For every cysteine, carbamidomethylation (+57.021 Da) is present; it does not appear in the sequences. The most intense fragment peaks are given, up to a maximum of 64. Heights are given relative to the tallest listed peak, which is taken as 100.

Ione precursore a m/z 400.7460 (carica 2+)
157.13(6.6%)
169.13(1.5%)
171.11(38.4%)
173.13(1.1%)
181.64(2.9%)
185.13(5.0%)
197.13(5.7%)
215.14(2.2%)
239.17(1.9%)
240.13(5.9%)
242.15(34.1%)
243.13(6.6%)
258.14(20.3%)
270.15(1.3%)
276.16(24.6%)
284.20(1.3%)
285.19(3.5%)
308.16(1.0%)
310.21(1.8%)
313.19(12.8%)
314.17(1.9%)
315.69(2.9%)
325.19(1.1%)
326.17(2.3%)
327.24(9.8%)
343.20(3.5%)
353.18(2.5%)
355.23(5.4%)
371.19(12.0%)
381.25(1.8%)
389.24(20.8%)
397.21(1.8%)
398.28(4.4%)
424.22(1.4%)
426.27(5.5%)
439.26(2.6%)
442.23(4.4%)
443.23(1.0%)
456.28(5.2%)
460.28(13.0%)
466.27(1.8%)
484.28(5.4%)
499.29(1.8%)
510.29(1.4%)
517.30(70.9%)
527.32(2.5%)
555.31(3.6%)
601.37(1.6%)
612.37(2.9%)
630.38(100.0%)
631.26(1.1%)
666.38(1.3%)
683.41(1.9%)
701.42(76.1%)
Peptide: VALGALEK (confident, 99%)
Calculated mass: 799.4804 Da
Error: -3.6 ppm
Bond coverage: 6 of 7
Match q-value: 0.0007
Protein match: Repressible alkaline phosphatase (PHO8, P11491)
Order not shown by the fragments: E7-K8
Fragment matches: y2 = 276.16, y3 = 389.24, y4 = 460.28, y5 = 517.30, y6 = 630.38, y6²⁺ = 315.69, y7 = 701.42, b2 = 171.11, b3 = 284.20, y2-H2O = 258.14, y5-H2O = 499.29, y6-H2O = 612.37, y7-H2O = 683.41, AL-CO internal = 157.13, AL internal = 185.13, LE-CO internal = 215.14, ALG internal = 242.15, LE internal = 243.13, ALGA internal = 313.19, ALE internal = 314.17, LGAL internal = 355.23, GALE internal = 371.19

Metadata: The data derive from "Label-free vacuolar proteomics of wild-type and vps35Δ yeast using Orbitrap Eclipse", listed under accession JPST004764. Sample from Saccharomyces cerevisiae. Sample conditions: strain: BY4741; material: isolated vacuoles; genotype: vps35 deletion; time: stationary phase. Proteolysis: trypsin. Instrument = Orbitrap Eclipse; fragmentation = HCD.